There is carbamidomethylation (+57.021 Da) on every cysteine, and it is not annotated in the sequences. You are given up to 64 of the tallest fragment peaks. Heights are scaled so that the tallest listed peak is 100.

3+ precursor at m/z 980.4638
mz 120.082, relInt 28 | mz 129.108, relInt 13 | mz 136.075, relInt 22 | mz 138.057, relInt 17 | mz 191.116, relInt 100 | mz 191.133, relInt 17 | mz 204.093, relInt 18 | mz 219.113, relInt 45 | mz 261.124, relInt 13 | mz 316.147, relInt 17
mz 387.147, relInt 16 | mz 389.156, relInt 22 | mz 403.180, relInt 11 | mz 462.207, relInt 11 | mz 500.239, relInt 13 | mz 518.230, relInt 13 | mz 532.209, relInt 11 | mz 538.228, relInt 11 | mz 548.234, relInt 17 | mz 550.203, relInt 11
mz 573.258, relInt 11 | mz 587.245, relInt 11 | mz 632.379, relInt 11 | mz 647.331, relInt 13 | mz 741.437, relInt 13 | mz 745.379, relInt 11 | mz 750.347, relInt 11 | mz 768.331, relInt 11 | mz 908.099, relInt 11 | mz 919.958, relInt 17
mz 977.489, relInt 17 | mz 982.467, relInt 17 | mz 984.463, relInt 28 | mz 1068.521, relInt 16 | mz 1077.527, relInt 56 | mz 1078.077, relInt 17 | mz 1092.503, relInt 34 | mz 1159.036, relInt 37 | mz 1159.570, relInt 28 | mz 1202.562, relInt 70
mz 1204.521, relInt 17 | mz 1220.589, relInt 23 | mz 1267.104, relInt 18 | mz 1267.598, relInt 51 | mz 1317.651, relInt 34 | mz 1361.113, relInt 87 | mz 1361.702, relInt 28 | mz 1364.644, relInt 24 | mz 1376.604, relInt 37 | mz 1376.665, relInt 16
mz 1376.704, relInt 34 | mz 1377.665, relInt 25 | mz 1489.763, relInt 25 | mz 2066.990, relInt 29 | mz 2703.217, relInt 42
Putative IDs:
1. AFSTESYSVEVSYLGVQDEDTDKELK (99%)
Modifications: none | Elemental formula: C128H195N29O50 | Theoretical neutral mass: 2938.3608 Da | Intensity explained: 61% | Bonds covered: 13 of 25 | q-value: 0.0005
Fragment assignments: {"imm. F": 120.082, "imm. Y": 136.075, "a2": 191.116, "b2": 219.113, "b5-H2O": 518.230, "y13^2": 745.379, "b7-H2O": 768.331, "y16^2": 919.958, "y8": 977.489, "y17^2": 984.463, "y19-H2O^2": 1068.521, "y19^2": 1077.527, "y9": 1092.503, "y20^2": 1159.036, "y21^2": 1202.562, "y10": 1220.589, "y22^2": 1267.104, "y22^2 M+1": 1267.598, "y24^2": 1361.113, "y12": 1376.665, "y12 M+1": 1377.665, "y13": 1489.763, "y18": 2066.990, "y24-H2O": 2703.217}

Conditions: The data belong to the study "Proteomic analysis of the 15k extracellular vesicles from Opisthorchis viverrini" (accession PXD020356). The specimen is from Opisthorchis viverrini. Enzyme: trypsin. Data were collected on TripleTOF 6600.